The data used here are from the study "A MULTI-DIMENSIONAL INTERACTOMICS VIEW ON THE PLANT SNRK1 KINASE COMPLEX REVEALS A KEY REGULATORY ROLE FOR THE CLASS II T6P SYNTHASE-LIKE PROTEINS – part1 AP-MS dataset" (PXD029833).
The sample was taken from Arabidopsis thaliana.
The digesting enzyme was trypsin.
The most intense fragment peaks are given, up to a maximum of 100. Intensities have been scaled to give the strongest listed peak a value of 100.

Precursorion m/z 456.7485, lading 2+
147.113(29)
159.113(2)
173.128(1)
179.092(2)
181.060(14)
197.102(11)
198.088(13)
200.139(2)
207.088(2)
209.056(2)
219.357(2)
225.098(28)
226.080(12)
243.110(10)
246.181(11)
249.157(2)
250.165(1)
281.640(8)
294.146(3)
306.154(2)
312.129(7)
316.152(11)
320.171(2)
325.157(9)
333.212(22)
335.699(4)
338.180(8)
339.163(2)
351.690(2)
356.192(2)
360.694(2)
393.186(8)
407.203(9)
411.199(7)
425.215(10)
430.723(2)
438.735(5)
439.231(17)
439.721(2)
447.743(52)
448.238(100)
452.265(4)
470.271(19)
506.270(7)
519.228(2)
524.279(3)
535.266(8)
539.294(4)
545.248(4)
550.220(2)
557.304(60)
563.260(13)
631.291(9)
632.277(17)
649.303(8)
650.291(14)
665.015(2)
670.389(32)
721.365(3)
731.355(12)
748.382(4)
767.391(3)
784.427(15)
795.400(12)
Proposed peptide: QNLSHSVK
Confidence in the match: 0.99
Modifications: none | Chemical formula: C38H65N13O13 | Matched intensity: 71% | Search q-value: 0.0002 | Protein: FCS-Like Zinc finger 1 (FLZ1, Q9FGQ9) | Taxon: Arabidopsis thaliana | Measured neutral mass: 911.482 Da
Marked peaks:
448.238,prec-NH3++
557.304,y5
447.743,prec-H2O++
670.389,y6
147.113,y1
225.098,b2-H2O
333.212,y3
470.271,y4
784.427,y7
650.291,b6-NH3
563.260,b5-NH3
226.080,b2-NH3
246.181,y2
243.110,b2
425.215,b4-H2O
325.157,b6-H2O++
281.640,b5-H2O++
649.303,b6-H2O
338.180,b3-H2O
411.199,internal SHSV
312.129,internal SHS
748.382,b7-H2O
539.294,y5-H2O
335.699,y6++
452.265,y4-H2O
356.192,b3
339.163,b3-NH3